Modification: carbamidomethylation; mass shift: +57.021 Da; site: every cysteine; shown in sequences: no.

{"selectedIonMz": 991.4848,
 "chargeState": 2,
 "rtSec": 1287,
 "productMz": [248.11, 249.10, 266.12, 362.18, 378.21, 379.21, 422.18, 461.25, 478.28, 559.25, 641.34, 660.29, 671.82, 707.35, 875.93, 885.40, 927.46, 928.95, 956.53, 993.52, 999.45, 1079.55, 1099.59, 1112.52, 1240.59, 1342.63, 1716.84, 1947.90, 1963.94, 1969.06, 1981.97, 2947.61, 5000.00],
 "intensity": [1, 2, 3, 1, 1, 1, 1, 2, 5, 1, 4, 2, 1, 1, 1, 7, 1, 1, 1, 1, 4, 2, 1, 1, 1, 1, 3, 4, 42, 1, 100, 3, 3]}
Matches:
1) QHIVYTQLNPQTHSCR | 99%
Modifications: only the fixed ones
Molecular formula: C84H132N28O26S
Theoretical neutral mass: 1980.9588 Da
Cleavages seen: 11 of 15
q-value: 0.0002
Matched peaks: b2-NH3 249.10, b2 266.12, b3-NH3 362.18, b3 379.21, y3 422.18, b4-NH3 461.25, b4 478.28, b5 641.34, y5 660.29, y7 885.40, y15++ 927.46, y8 999.45, y9 1112.52, y10 1240.59, y14 1716.84, prec 1981.97

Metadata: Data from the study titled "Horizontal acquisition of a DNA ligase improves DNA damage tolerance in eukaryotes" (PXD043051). The material is from Adineta vaga. The protease here was trypsin. Measurements were performed with timsTOF Pro as the instrument.